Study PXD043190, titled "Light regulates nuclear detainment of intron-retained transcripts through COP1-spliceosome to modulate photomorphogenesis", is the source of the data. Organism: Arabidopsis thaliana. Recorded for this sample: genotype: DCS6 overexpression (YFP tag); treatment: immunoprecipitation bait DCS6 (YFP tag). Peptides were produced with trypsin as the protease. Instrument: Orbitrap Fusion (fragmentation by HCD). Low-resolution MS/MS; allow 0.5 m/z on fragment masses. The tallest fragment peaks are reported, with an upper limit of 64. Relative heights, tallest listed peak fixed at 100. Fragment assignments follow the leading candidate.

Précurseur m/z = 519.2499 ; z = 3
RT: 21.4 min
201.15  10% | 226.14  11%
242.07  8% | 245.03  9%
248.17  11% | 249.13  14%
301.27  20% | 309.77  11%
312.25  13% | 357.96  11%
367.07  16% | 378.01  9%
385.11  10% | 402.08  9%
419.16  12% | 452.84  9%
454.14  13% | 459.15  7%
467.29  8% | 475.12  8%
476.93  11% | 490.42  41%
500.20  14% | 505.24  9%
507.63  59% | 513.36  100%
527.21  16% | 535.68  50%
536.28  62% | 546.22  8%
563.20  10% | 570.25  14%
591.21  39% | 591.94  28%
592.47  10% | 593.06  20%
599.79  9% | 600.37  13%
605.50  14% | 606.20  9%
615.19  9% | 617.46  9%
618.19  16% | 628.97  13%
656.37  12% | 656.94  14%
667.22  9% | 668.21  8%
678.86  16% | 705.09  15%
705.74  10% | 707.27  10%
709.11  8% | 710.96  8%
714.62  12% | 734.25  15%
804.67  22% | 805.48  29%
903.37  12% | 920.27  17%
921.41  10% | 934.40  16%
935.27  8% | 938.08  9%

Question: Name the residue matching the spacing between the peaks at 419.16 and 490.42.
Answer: The gap comes to 71.26. The residue that fits is alanine (A), residue mass 71.04.

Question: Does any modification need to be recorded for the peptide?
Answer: No, nothing to report.

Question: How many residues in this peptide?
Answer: Number of residues: 14.

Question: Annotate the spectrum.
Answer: 248.17 [y(2) +TK], 419.16 [y(4) +NG], 490.42 [y(5) +A], 804.67 [y(8) +ADK], 467.29 [y(9)++ +E], 535.68 [y(10)++ +H], 656.37 [y(12)++ +IQ], 312.25 [b(5)++ or y(9)+++], 513.36 [precursor-H2O+++]

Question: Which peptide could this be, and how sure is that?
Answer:
1. EDIQHEADKANGTK 99%

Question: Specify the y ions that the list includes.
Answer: y2, y4, y5, y8, y9, y10 and y12.

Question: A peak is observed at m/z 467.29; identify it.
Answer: m/z 467.29 = y(9)++; the last 9 residues (EADKANGTK), charge 2+.

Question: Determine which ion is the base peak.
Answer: The ion observed at m/z 513.36 is precursor-H2O+++. It represents the whole peptide after loss of water.

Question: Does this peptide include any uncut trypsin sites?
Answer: Yes: after K9 (1 in all).